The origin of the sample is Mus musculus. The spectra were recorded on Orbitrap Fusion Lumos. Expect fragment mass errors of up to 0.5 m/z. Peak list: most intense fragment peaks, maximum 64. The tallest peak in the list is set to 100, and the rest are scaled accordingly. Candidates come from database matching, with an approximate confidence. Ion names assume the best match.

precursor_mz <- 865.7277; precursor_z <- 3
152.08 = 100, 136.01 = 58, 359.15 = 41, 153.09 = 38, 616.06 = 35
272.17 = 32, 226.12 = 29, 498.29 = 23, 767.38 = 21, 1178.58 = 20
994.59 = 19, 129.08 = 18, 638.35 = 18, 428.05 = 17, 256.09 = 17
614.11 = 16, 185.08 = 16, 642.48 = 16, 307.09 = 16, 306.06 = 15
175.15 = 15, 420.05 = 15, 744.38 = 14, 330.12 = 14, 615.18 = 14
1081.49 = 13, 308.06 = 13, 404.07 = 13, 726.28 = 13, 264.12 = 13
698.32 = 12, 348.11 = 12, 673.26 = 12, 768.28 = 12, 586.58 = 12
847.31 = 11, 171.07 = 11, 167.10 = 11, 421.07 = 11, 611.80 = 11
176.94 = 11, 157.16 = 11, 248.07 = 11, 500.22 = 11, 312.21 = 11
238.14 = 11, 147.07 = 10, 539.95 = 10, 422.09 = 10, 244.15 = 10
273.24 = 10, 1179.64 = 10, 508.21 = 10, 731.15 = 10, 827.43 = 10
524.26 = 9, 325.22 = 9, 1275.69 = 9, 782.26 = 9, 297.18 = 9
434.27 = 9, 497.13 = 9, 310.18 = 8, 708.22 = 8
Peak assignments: -
Sequence: no confident match
Neutral mass: 2594.161 Da